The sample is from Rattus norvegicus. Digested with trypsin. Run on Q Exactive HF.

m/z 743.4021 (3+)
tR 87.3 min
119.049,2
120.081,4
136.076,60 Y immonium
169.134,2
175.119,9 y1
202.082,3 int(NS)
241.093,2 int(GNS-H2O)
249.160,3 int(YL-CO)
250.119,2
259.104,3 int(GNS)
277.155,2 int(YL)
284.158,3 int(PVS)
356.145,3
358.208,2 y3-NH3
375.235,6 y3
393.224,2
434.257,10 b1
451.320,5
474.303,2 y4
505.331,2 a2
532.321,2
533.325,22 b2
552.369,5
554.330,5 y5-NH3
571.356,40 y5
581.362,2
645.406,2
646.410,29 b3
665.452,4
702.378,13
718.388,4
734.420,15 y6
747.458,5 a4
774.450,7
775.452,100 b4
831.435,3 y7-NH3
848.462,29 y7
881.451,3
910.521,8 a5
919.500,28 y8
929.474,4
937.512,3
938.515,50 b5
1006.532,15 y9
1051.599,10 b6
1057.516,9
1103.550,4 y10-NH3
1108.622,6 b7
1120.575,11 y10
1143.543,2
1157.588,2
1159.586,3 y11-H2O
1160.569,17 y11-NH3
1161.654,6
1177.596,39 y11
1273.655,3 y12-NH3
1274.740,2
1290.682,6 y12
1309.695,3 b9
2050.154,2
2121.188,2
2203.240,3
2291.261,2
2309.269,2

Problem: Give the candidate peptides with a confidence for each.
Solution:
- [+304.2071]-EVLEYLGNSANYPVSIR	confident, 99%

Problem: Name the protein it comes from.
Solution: Trafficking protein particle complex subunit (rCG_58353, A6J3Y5), residues 81 to 97; the same sequence is also encoded elsewhere (other genes: 1).

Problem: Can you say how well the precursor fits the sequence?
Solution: Calculated m/z 743.4009 implies an error of +1.6 ppm.

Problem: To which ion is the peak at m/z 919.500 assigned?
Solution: The ion at m/z 919.500 is y8, corresponding to the last 8 residues (ANYPVSIR), charge 1+.

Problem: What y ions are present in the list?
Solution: y1, y3, y4, y5, y6, y7, y8, y9, y10, y11 and y12.